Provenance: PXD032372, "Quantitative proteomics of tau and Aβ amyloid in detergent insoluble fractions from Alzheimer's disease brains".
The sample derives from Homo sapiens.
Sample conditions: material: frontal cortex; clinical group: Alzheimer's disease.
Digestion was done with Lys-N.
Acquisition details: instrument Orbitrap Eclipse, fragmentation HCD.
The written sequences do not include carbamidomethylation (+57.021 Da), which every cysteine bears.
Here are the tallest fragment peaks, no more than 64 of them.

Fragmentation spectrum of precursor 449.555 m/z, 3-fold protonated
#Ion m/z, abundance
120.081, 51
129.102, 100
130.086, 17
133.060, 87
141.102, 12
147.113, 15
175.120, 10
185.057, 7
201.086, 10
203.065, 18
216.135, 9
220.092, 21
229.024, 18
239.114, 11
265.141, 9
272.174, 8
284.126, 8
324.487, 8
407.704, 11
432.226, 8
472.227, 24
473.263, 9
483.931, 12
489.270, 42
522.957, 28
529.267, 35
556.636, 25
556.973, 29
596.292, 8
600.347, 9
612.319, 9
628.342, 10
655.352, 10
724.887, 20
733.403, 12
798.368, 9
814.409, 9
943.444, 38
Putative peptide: KHQAFMAELASN - 90%
Modified residues: none | Monoisotopic mass: 1345.6449 Da | Intensity explained: 35% | Cleavages seen: 5 of 11 | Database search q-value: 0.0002 | Protein match: Spectrin beta chain, non-erythrocytic 1 (SPTBN1, Q01082) | Residues: 1315-1326 | Protein's organism: Homo sapiens | Measured neutral mass: 1345.643 Da
Fragment matches:
m/z 120.081: imm(F)
m/z 133.060: y1
m/z 203.065: y2-NH3
m/z 220.092: y2
m/z 407.704: b7²⁺
m/z 472.227: b8²⁺
m/z 612.319: b5
m/z 814.409: b7
m/z 943.444: b8